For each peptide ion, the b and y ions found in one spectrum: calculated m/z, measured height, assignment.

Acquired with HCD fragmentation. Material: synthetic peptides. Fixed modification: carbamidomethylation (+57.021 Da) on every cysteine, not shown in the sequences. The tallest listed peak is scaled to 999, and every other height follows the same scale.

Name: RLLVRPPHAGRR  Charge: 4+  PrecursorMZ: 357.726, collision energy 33
175.119 999 y(1)
194.624 20 y(3)++
213.487 20 b(5)+++
230.143 150 y(4)++
264.153 90 y(7)+++
270.192 240 b(2)
298.672 240 y(5)++
316.186 40 y(8)+++
319.727 769 b(5)++
323.875 140 b(8)+++
331.220 20 y(2)
347.199 639 y(6)++
349.209 90 y(9)+++
368.253 629 b(6)++
383.277 529 b(3)
386.904 160 y(10)+++
388.242 110 y(3)
395.725 679 y(7)++
416.779 689 b(7)++
418.595 130 b(11)+++
424.598 519 y(11)+++
459.279 220 y(4)
482.345 270 b(4)
485.309 210 b(8)++
520.827 20 b(9)++
523.310 30 y(9)++
549.338 80 b(10)++
579.852 50 y(10)++
596.338 50 y(5)
636.394 30 y(11)++
638.446 30 b(5)
693.390 40 y(6)
790.443 10 y(7)

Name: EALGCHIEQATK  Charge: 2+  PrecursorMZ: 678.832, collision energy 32
147.113 579 y(1)
201.087 769 b(2)
248.160 669 y(2)
314.171 90 b(3)
319.198 380 y(3)
371.193 80 b(4)
413.725 250 y(7)++
447.256 270 y(4)
493.740 230 y(8)++
519.737 50 b(9)++
522.251 699 y(9)++
531.223 30 b(5)
555.256 20 b(10)++
576.299 559 y(5)
578.793 999 y(10)++
614.311 340 y(11)++
668.282 280 b(6)
689.383 430 y(6)
781.366 220 b(7)
826.442 589 y(7)
910.409 220 b(8)
986.472 240 y(8)
1038.467 190 b(9)
1043.494 739 y(9)
1109.504 210 b(10)
1156.578 170 y(10)
1210.552 80 b(11)

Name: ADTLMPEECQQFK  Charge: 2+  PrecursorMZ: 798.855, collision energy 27
147.113 50 y(1)
288.119 150 b(3)
401.203 160 b(4)
532.244 90 b(5)
533.237 130 y(8)++
598.757 70 y(9)++
629.296 20 b(6)
710.329 20 y(5)
839.372 30 y(6)
968.414 20 y(7)
1065.467 999 y(8)
1196.507 180 y(9)

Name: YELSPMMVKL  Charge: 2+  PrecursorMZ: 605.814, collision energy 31
132.102 30 y(1)
260.197 310 y(2)
293.113 999 b(2)
359.265 110 y(3)
359.703 120 y(6)++
403.219 10 y(7)++
406.197 70 b(3)
490.306 90 y(4)
493.229 50 b(4)
621.346 40 y(5)
718.399 509 y(6)
721.323 10 b(6)
805.431 360 y(7)
918.515 579 y(8)
1047.558 160 y(9)

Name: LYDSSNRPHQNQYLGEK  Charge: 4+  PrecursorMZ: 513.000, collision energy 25
147.113 20 y(1)
277.155 60 b(2)
333.177 30 y(3)
446.261 30 y(4)
480.892 10 b(12)+++
490.246 20 y(8)++
524.262 10 y(13)+++
535.754 20 b(9)++
553.273 110 y(14)+++
591.615 999 y(15)+++
591.948 989 b(15)+++
609.324 30 y(5)
645.970 929 y(16)+++
720.834 40 b(12)++
742.374 10 y(12)++
785.890 30 y(13)++
802.366 20 b(13)++
829.406 60 y(14)++
851.426 20 y(7)
886.919 30 y(15)++
887.419 30 b(15)++

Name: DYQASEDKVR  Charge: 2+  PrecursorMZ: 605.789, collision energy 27
175.119 130 y(1)
274.187 60 y(2)
279.098 310 b(2)
367.196 20 y(6)++
402.282 180 y(3)
402.714 40 y(7)++
407.156 410 b(3)
466.743 599 y(8)++
478.193 210 b(4)
517.309 120 y(4)
548.275 519 y(9)++
565.225 40 b(5)
646.352 160 y(5)
733.384 709 y(6)
804.421 999 y(7)
809.295 30 b(7)
932.480 310 y(8)
1036.458 50 b(9)

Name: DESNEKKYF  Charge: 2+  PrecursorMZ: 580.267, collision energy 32
166.086 559 y(1)
245.077 999 b(2)
329.150 490 y(2)
332.109 140 b(3)
414.716 130 y(6)++
416.196 30 b(7)++
446.152 60 b(4)
457.245 300 y(3)
458.232 879 y(7)++
497.727 350 b(8)++
522.753 290 y(8)++
575.194 240 b(5)
585.340 290 y(4)
703.289 50 b(6)
714.382 160 y(5)
828.425 190 y(6)
831.384 460 b(7)
915.457 599 y(7)
994.448 150 b(8)

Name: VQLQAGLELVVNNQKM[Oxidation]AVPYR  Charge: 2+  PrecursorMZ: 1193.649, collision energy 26
175.119 110 y(1)
228.134 130 b(2)
341.218 80 b(3)
435.235 999 y(3)
469.277 90 b(4)
534.303 90 y(4)
540.314 80 b(5)
597.336 30 b(6)
605.341 80 y(5)
710.420 70 b(7)
752.376 100 y(6)
839.462 140 b(8)
880.471 50 y(7)
923.996 130 y(16)++
952.546 140 b(9)
959.514 170 y(17)++
1008.530 70 y(8)
1023.544 100 y(18)++
1051.615 130 b(10)
1080.086 180 y(19)++
1122.572 50 y(9)
1144.115 70 y(20)++
1150.683 70 b(11)
1236.615 240 y(10)
1335.684 310 y(11)
1434.752 140 y(12)
1547.836 170 y(13)
1676.879 170 y(14)
1846.984 100 y(16)
1918.021 60 y(17)
1952.063 240 b(18)